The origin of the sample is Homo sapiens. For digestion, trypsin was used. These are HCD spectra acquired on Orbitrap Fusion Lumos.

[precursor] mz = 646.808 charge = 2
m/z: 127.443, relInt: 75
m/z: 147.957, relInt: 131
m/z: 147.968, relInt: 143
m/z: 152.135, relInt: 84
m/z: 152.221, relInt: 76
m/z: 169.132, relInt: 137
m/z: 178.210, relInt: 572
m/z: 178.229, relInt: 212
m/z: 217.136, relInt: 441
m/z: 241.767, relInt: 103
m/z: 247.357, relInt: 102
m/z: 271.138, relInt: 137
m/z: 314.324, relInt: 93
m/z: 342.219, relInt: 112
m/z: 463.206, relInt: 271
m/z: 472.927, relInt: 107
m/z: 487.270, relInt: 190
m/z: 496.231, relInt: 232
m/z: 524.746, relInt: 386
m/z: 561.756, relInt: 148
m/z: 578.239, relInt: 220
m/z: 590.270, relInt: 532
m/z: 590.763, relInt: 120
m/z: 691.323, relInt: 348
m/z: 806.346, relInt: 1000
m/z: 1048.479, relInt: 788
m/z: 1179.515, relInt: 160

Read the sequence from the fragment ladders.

The neutral mass of the precursor (m/z 646.808, 2+) is 1291.601 Da.

y ions, from the C-terminus, starting at water plus a proton (19.018):
y ion 463.206: +444.188 = a gap that this step does not resolve
y ion 578.239: +115.033 = D
y ion 691.323: +113.084 = L/I
y ion 806.346: +115.023 = D
y ion 1048.479: +242.133 = possibly E + L/I, or K + N (order not shown)
y ion 1179.515: +131.036 = M
What is left from the last y ion to MH+: 113.09 = L/I

The steps fix LM[242.133 Da]DLD[444.188 Da], where a mass stands for residues that they leave open. L is written for L/I.

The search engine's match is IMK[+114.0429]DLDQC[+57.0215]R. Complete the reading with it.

242.133 = K[+114.0429] (calculated 242.138)
444.188 = QC[+57.0215]R (calculated 444.190)
Its calculated mass is 1291.601 Da, and the precursor gives 1291.601.

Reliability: 99%
Identified fragments: 463.206 -> y3, 578.239 -> y4, 691.323 -> y5, 806.346 -> y6, 1048.479 -> y7, 524.746 -> y7²⁺, 1179.515 -> y8, 590.270 -> y8²⁺, 487.270 -> b3, 217.136 -> a2